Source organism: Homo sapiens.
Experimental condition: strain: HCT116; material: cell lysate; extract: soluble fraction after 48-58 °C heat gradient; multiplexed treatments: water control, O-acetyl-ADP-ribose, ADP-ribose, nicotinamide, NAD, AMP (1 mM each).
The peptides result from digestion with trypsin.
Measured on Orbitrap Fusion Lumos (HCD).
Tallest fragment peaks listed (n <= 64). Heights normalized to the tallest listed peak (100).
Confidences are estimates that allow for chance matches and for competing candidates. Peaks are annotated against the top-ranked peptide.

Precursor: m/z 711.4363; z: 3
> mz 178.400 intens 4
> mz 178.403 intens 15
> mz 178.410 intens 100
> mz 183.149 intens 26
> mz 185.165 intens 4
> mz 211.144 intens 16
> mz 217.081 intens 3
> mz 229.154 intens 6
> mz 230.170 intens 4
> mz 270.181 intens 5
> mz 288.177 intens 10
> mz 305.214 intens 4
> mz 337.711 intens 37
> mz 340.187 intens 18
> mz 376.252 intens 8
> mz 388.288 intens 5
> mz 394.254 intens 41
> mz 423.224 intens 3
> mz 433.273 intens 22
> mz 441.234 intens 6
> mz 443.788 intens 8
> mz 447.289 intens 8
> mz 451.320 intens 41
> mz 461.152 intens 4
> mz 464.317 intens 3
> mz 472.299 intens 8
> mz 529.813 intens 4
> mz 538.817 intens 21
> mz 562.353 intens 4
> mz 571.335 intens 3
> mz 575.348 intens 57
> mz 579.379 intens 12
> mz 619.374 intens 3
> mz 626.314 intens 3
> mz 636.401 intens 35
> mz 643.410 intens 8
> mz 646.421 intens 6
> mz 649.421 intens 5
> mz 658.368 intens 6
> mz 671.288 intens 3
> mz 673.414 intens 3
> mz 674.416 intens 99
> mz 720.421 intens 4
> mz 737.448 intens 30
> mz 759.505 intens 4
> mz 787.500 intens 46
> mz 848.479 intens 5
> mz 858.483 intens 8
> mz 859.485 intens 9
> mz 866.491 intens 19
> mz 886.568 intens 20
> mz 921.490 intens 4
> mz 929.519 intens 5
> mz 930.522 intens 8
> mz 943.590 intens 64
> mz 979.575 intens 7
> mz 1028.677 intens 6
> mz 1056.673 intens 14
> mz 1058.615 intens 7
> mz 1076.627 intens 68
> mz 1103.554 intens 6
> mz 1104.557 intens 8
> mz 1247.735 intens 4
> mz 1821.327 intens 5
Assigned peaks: 451.32 is y1, 579.38 is y2, 636.40 is y3, 737.45 is y4, 866.49 is y5, 979.58 is y6, 1076.63 is y7, 538.82 is y7^2, 376.25 is b1, 447.29 is b2, 575.35 is b3, 674.42 is b4, 787.50 is b5, 886.57 is b6, 943.59 is b7, 1056.67 is b8, 562.35 is y2-17, 619.37 is y3-17, 720.42 is y4-17, 848.48 is y5-18, 1058.62 is y7-18, 529.81 is y7-18^2, 646.42 is a4, 759.51 is a5, 1028.68 is a8, 183.15 is int(IP-28), 211.14 is int(IP), 270.18 is int(LVG), 340.19 is int(PLE), 441.23 is int(PLET), 626.31 is int(PLETGQ), 305.21 is tag ion
Top candidate: [TMTpro]-AAQVLVGIPLETGQK[TMTpro] 0.99
PTMs: a TMTpro tag on the N-terminus and a TMTpro tag on K15
Chemical formula: C84[13C]14H168N20[15N]4O27
Error: +0.4 ppm
Explained intensity: 65%
Bond coverage: 14 of 14
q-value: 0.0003
Observed mass: 2131.287 Da
Peptide ends: one end was not made by the enzyme